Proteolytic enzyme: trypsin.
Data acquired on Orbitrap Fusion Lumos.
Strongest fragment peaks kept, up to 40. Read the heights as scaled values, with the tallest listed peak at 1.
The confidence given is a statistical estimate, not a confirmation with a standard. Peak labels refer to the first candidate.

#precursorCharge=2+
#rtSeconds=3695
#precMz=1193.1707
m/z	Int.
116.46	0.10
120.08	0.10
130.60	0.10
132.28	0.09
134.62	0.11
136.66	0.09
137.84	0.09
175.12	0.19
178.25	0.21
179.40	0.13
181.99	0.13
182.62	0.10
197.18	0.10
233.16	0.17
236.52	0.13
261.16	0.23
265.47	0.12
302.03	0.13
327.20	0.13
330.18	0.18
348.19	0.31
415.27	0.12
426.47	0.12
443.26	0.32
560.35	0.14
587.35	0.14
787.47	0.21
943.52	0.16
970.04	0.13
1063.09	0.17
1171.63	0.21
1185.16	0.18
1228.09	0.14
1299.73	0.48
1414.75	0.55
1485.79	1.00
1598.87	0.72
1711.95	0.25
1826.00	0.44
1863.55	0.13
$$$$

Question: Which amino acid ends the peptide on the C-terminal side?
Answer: Arginine (R).

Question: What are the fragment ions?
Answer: 175.12 y1 +R; 587.35 y5; 943.52 y8 +VQE; 1171.63 y10 +EV; 1299.73 y11 +K; 1414.75 y12 +D; 1485.79 y13 +A; 1598.87 y14 +I; 1711.95 y15 +L; 1826.00 y16 +N; 1063.09 y19^2+ +SLV; 261.16 b2 +FI; 348.19 b3 +S; 560.35 b5 +LV; 787.47 b7 +NL; 330.18 b3-H2O; 443.26 b4-H2O; 233.16 a2; 327.20 LVN internal; 120.08 imm F

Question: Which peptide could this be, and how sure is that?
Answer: FISLVNLIADKEVVQELLADR
Confidence: 99%